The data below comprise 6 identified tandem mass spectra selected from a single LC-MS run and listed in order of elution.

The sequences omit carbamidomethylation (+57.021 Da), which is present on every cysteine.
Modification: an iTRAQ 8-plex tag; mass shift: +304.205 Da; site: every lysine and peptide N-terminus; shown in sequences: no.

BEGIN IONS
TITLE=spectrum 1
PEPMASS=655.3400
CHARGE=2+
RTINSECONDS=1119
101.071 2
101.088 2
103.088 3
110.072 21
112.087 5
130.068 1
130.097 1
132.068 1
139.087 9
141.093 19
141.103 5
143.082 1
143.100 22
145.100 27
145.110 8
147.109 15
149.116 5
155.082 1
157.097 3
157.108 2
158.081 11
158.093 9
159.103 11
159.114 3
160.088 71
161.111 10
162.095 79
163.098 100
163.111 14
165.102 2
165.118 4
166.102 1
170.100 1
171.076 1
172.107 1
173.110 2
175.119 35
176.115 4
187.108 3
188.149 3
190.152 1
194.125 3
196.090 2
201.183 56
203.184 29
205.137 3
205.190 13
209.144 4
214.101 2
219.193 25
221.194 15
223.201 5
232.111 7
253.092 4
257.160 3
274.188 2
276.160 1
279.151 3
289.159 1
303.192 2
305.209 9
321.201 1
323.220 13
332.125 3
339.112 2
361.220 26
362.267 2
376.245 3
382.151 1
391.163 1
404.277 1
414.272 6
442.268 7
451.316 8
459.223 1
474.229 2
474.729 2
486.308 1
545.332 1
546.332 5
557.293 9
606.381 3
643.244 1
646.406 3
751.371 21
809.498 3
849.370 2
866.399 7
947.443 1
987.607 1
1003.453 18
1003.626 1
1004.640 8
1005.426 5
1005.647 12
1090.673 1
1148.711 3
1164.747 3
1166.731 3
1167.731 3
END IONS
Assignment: HDFQDSVR at M+2
ID confidence: 98%
Bonds covered: 5 of 7
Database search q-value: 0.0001
Protein: Integrin alpha-1 (ITGA1, P56199)
Ion assignments: immonium Q = 101.071, immonium H = 110.072, immonium R-NH3 = 112.087, y1-H2O = 157.108, y1-NH3 = 158.093, y1 = 175.119, y2-NH3 = 257.160, y2 = 274.188, y3 = 361.220, a1 = 414.272, b1 = 442.268, y4-NH3 = 459.223, b5++ = 474.229, b5++ 13C = 474.729, b2 = 557.293, y6 = 751.371, y7-NH3 = 849.370, y7 = 866.399, b5 = 947.443

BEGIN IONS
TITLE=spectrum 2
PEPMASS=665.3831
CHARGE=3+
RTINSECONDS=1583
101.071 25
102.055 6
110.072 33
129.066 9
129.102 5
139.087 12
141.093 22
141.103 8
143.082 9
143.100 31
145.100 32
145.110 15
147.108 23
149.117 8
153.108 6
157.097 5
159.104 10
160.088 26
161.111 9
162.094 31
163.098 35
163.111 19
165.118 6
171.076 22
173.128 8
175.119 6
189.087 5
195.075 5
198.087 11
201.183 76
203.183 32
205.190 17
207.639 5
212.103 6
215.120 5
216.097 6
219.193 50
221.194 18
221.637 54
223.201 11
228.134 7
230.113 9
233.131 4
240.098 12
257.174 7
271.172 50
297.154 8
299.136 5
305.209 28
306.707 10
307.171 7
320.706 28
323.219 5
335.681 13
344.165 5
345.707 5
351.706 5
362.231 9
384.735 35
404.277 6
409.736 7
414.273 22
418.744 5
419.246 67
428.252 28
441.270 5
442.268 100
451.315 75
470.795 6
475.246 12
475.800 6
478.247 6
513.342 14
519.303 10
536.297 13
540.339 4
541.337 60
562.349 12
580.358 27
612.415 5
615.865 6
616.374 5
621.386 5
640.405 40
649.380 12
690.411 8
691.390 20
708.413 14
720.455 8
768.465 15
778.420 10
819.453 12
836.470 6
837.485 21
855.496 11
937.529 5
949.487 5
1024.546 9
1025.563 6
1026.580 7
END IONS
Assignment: HVVQSISTQQEK at M+2
ID confidence: 99%
Bonds covered: 11 of 11
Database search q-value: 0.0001
Protein: ATP synthase peripheral stalk subunit b, mitochondrial (ATP5PB, P24539)
Ion assignments: immonium Q = 101.071, immonium E = 102.055, immonium H = 110.072, internal ST-H2O = 171.076, internal ST = 189.087, internal QS-H2O = 198.087, internal TQ-H2O = 212.103, internal QS = 216.097, b1++ = 221.637, internal VQ = 228.134, internal TQ = 230.113, b2++ = 271.172, whole tag = 305.209, b3++ = 320.706, y3-H2O++ = 345.707, b4++ = 384.735, y4-H2O++ = 409.736, a1 = 414.273, y4++ = 418.744, b5-H2O++ = 419.246, b5++ = 428.252, b1 = 442.268, y1 = 451.315, a2 = 513.342, b7-H2O++ = 519.303, b2 = 541.337, y2-H2O = 562.349, y2 = 580.358, a3 = 612.415, b3 = 640.405, y3-H2O = 690.411, y3-NH3 = 691.390, y3 = 708.413, b4 = 768.465, y4-NH3 = 819.453, y4 = 836.470, b5-H2O = 837.485, b5 = 855.496, y5 = 937.529, y6 = 1024.546

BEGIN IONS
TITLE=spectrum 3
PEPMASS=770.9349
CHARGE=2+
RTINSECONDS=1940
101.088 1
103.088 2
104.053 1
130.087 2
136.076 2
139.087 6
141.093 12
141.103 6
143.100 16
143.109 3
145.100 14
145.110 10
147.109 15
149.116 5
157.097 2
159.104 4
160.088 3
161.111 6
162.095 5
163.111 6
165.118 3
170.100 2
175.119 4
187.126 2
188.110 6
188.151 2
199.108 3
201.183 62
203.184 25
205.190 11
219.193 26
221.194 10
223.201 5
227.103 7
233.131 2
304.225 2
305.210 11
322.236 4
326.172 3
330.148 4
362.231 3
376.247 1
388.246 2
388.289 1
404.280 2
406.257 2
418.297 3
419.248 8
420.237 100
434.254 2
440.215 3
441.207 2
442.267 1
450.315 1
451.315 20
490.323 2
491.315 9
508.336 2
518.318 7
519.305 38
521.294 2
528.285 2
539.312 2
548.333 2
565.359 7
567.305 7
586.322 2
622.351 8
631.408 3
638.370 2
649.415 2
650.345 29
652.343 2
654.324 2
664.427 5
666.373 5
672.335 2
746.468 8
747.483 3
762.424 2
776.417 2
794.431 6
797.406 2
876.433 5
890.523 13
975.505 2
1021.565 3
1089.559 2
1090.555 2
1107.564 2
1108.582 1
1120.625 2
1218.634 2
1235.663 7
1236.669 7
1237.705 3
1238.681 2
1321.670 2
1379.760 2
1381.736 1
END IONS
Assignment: DVMPEVNK at M+1
ID confidence: 98%
Bonds covered: 6 of 7
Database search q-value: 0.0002
Protein: Glucose-6-phosphate isomerase (GPI, P06744)
Ion assignments: immonium M = 104.053, whole tag = 305.210, internal PEV = 326.172, b1 = 420.237, internal PEVN = 440.215, y1 = 451.315, a2 = 491.315, b2 = 519.305, y2-NH3 = 548.333, y2 = 565.359, a3 = 622.351, b3 = 650.345, y3 = 664.427, b5 = 876.433, y5 = 890.523, b6 = 975.505, y6 = 1021.565, b7 = 1089.559, b7 13C = 1090.555, y7 = 1120.625

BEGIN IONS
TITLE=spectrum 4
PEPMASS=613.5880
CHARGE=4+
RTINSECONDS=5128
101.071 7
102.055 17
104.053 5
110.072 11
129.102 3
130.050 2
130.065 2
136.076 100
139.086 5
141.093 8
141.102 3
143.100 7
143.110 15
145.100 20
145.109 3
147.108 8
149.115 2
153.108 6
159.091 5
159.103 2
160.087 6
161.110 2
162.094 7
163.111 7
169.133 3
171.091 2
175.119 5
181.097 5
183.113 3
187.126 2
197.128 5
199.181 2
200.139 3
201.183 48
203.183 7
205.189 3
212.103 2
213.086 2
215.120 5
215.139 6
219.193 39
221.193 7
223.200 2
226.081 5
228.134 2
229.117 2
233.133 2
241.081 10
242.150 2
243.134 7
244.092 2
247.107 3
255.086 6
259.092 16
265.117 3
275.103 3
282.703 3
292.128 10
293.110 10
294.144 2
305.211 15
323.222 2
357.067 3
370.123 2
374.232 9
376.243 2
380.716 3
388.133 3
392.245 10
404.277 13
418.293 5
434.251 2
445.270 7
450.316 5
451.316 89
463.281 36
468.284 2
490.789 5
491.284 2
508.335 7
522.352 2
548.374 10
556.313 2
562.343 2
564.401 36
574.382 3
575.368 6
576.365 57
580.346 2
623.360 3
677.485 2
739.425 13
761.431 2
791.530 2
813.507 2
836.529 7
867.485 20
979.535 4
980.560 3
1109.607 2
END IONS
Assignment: SAIYQLEEEYENLLK at M+1
ID confidence: 99%
Bonds covered: 11 of 14
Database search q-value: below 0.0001
Protein: Desmoplakin (DSP, P15924)
Ion assignments: immonium Q = 101.071, immonium E = 102.055, immonium Y = 136.076, internal NL-CO = 200.139, internal LE-CO = 215.139, internal EN-H2O = 226.081, internal NL = 228.134, internal EE-H2O = 241.081, internal QL = 242.150, internal LE = 243.134, internal EN = 244.092, internal EE = 259.092, internal EY-CO = 265.117, internal EY-H2O = 275.103, y2++ = 282.703, internal YQ = 292.128, internal EY = 293.110, whole tag = 305.211, internal EEE-H2O = 370.123, internal EEE = 388.133, b1 = 392.245, b2-H2O = 445.270, y1 = 451.316, b2 = 463.281, a3 = 548.374, y2 = 564.401, b3 = 576.365, y3 = 677.485, b4 = 739.425, y4 = 791.530, b5 = 867.485, b6 = 980.560, b7 = 1109.607

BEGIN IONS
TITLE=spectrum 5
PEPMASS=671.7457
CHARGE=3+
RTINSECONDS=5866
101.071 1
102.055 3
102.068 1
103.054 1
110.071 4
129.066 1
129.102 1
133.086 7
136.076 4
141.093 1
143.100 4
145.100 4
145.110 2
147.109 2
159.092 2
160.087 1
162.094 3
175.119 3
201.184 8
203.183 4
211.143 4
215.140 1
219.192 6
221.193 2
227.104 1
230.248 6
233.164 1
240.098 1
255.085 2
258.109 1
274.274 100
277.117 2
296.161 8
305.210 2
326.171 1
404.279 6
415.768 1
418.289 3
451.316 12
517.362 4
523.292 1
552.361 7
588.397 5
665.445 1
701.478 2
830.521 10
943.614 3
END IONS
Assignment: VLALELFEQITK at M+1
ID confidence: 99%
Bonds covered: 9 of 11
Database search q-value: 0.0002
Protein: Interferon-induced, double-stranded RNA-activated protein kinase (EIF2AK2, P19525)
Ion assignments: immonium Q = 101.071, immonium E = 102.055, whole tag = 305.210, b1 = 404.279, y1 = 451.316, b2 = 517.362, y2 = 552.361, b3 = 588.397, y3 = 665.445, b4 = 701.478, b5 = 830.521, b6 = 943.614

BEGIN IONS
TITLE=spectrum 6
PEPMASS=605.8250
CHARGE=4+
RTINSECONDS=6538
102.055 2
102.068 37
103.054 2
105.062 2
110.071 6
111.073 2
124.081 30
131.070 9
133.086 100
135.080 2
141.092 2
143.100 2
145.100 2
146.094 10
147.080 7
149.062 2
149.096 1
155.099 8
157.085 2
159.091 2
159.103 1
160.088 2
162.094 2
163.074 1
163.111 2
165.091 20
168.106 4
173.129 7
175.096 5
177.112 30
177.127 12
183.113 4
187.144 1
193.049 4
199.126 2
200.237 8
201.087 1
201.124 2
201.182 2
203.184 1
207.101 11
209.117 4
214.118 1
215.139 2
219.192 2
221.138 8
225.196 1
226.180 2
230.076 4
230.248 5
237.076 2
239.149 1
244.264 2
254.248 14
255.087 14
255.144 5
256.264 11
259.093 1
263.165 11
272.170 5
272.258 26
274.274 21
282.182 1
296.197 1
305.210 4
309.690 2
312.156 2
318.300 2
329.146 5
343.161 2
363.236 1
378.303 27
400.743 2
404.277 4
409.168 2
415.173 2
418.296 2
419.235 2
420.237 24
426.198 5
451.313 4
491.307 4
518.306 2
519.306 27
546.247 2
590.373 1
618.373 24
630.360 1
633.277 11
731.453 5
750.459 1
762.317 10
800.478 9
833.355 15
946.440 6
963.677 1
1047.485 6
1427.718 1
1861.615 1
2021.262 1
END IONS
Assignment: DVVLSIVNDLTIAESNCPR at M+1
ID confidence: 98%
Bonds covered: 11 of 18
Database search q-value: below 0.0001
Protein: Collagen alpha-3(VI) chain (COL6A3, P12111)
Ion assignments: immonium E = 102.055, y2-NH3 = 255.144, y2 = 272.170, whole tag = 305.210, internal VND = 329.146, internal NDL = 343.161, y3-NH3 = 415.173, b1 = 420.237, a2 = 491.307, b2 = 519.306, y4 = 546.247, a3 = 590.373, b3 = 618.373, y5 = 633.277, b4 = 731.453, y6 = 762.317, b5-H2O = 800.478, y7 = 833.355, y8 = 946.440, y9 = 1047.485

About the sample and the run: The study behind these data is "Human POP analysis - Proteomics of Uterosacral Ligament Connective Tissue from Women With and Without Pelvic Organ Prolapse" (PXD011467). The sample originates from Homo sapiens. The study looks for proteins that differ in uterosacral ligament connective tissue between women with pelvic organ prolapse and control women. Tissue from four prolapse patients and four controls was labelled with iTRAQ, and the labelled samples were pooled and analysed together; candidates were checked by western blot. Sample conditions: material: uterosacral ligament connective tissue. The digest was prepared with trypsin. Spectra from Q Exactive.